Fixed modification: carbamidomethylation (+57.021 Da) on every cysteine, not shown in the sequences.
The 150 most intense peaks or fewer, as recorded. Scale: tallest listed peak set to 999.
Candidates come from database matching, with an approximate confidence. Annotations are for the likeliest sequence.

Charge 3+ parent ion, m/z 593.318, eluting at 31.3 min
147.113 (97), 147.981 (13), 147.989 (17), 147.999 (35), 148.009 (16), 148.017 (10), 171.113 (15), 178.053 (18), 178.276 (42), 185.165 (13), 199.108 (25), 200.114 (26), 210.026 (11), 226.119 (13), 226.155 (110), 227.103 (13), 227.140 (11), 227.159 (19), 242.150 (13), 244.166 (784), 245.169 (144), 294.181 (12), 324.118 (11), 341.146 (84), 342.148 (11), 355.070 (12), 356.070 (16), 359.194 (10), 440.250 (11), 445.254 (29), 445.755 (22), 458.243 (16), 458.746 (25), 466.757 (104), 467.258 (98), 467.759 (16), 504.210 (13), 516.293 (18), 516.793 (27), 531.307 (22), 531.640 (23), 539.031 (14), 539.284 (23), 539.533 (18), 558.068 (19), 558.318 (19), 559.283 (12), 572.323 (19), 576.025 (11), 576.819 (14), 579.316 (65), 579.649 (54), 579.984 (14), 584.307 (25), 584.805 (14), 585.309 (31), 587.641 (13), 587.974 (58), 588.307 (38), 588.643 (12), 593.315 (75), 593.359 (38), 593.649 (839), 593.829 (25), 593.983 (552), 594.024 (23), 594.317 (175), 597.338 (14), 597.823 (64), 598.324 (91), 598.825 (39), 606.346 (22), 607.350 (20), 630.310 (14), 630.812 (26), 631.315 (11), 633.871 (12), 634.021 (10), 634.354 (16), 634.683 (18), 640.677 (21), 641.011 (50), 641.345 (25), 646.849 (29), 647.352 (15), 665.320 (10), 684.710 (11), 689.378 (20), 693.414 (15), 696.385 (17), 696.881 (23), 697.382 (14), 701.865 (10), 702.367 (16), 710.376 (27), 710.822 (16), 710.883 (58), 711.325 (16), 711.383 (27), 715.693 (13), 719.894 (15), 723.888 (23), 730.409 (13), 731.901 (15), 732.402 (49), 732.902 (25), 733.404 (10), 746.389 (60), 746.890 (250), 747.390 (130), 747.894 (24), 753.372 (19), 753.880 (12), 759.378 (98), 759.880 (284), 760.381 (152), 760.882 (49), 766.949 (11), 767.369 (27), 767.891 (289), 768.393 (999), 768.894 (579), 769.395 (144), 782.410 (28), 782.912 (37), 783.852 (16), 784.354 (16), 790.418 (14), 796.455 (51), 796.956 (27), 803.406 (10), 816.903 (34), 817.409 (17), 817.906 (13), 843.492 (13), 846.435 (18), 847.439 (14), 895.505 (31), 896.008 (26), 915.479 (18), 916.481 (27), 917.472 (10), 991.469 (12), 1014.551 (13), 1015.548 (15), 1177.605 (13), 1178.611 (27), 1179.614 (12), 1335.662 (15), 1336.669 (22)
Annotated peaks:
y1: 147.11
y2: 244.17
y3: 359.19
y5: 584.31
y7: 846.44
b1: 200.11
b3++: 227.14
b8++: 466.76
b9++: 516.29
b10++: 597.82
b12++: 710.38
b13++: 767.89
y2-H2O: 226.16
b5-NH3: 606.35
b8-NH3: 915.48
b8-NH3++: 458.24
b9-NH3: 1014.55
b10-NH3: 1177.61
b12-NH3++: 701.87
b13-NH3++: 759.38
precursor-NH3+++: 587.64
precursor+++: 593.32
PQD internal: 341.15
YPQD internal: 504.21
y2-H2O iso1: 227.16
y2 iso1: 245.17
PQD internal iso1: 342.15
b8++ iso1: 467.26
b8++ iso2: 467.76
b10++ iso1: 598.32
b10++ iso2: 598.83
b12-NH3++ iso1: 702.37
y7 iso1: 847.44
b9-NH3 iso1: 1015.55
Proposed sequence: [+43.0058]-RPRLGPPDVYPQDPK
Conf.: 0.55

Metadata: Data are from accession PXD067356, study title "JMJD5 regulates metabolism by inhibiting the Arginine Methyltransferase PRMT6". The study's record names Homo sapiens and Mus musculus. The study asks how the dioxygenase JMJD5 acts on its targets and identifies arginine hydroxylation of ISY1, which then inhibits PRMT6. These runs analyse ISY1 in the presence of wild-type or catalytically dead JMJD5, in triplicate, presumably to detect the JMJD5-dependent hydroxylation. Experimental condition: genotype: JMJD5 catalytically dead mutant. Cleavage enzyme: trypsin. The instrument in this experiment was Orbitrap Fusion Lumos; ions were fragmented by HCD.